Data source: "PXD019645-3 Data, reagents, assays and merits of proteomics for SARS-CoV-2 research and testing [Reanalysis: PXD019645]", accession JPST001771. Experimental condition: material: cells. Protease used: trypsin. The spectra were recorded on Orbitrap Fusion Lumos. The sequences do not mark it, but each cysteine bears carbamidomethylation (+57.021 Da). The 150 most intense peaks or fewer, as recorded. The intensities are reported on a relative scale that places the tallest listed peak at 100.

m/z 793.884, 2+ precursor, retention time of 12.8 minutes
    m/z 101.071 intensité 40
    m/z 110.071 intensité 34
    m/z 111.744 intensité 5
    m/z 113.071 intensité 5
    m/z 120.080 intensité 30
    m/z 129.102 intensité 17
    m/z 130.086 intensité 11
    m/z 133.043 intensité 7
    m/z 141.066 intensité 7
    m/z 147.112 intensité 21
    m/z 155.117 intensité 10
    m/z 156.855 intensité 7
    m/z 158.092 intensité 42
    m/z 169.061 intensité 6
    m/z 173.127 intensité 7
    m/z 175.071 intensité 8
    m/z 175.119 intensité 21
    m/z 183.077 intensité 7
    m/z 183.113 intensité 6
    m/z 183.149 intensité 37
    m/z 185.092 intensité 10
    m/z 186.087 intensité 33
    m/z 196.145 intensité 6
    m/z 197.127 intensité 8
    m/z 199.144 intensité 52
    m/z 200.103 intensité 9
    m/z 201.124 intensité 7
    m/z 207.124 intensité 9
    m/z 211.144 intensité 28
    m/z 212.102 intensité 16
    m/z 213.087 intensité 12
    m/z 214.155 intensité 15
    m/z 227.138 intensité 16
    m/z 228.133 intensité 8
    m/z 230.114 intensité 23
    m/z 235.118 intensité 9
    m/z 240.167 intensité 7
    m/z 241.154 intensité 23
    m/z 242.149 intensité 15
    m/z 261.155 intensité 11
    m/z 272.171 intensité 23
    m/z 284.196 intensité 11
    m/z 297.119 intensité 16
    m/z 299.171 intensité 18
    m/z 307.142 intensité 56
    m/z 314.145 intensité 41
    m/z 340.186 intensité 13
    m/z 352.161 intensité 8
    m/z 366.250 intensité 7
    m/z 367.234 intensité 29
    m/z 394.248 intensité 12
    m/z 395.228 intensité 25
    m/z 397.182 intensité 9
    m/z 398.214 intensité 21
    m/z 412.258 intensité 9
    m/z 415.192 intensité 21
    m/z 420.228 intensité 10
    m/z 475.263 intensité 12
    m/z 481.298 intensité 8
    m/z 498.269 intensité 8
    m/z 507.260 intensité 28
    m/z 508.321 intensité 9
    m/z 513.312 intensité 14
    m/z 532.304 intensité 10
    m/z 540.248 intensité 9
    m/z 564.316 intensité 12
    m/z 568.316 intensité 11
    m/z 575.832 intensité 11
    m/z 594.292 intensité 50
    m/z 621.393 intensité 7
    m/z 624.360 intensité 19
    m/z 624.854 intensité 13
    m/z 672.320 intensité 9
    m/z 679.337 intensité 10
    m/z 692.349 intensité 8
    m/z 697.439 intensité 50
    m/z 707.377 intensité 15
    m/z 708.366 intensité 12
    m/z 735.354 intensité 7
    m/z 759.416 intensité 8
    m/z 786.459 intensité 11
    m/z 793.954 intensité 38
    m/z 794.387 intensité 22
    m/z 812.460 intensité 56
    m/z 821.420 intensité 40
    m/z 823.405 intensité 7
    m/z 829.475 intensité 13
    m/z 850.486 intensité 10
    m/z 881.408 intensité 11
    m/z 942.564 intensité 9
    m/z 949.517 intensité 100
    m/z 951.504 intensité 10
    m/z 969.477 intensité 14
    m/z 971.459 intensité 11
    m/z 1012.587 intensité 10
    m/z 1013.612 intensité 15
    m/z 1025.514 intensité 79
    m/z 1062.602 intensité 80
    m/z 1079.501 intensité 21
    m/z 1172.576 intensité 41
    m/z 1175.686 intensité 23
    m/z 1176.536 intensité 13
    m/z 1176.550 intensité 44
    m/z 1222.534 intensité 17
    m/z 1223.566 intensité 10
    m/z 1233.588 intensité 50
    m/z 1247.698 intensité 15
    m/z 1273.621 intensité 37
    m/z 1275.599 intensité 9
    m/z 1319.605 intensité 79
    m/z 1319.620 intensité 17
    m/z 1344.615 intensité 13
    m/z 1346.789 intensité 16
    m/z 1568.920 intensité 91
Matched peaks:
mz,ion
1025.514,y_9
307.142,y_2
594.292,y_5
158.092,a_2
314.145,b_3
1172.576,y_10
101.071,imm. Q
821.420,y_7
1273.621,y_11
186.087,b_2
120.080,imm. F
507.260,y_4
415.192,b_4
147.112,y_1
129.102,y_1-H2O
297.119,b_3-NH3
707.377,y_6
130.086,y_1-NH3
420.228,y_3
397.182,b_4-H2O
692.349,y_12-H2O^2
133.043,imm. C(cam)
169.061,b_2-NH3
First choice: NAQTFGFNLSSLCK
Assignment confidence: 0.99
Calculated monoisotopic mass: 1585.7559 Da | Intensity explained: 28% | Bond coverage: 11 of 13 | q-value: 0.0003 | Neutral mass: 1585.753 Da
Likely interfering peptide: QLGLLLHDAIQIPR (2+, m/z 793.97): y_1 175.119, b_2 242.149, y_2 272.171, b_3 299.171, b_4 412.258, y_4 513.312, y_6 697.439, y_7 812.460, y_8 949.517, y_9 1062.602, y_10 1175.686